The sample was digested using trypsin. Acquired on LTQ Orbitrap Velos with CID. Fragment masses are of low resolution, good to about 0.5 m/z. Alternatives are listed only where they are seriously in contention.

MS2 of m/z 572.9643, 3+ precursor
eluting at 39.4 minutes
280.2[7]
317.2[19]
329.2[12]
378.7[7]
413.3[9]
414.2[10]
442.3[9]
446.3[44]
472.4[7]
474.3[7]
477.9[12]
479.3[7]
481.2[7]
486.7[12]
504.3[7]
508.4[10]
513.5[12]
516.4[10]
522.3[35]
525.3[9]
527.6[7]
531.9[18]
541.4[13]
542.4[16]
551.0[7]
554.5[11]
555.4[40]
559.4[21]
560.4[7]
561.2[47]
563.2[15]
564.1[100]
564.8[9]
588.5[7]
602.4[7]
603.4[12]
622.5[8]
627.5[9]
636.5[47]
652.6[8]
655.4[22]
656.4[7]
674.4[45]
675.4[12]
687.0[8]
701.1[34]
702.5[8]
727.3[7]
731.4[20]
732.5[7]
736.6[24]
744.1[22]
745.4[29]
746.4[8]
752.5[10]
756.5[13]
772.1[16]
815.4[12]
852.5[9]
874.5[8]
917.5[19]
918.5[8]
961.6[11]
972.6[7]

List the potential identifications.
1. DKVAQITSEADLEAAR (99%)

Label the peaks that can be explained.
y3 317.2
y4 446.3
y5 559.4
y5++ 280.2
y6 674.4
y7 745.4
y8 874.5
y9 961.6
y9++ 481.2
y10++ 531.9
y11++ 588.5
y12++ 652.6
b4 414.2
b5 542.4
b6 655.4
b7 756.5
b7++ 378.7
b9 972.6
b10++ 522.3
b12++ 636.5
b13++ 701.1
b14++ 736.6
b15++ 772.1
y9-H2O++ 472.4
b5-NH3 525.3
b8-H2O++ 413.3
b9-H2O++ 477.9
b10-H2O++ 513.5
b12-H2O++ or a6 627.5
y5 isotope 560.4
y6 isotope 675.4
y7 isotope 746.4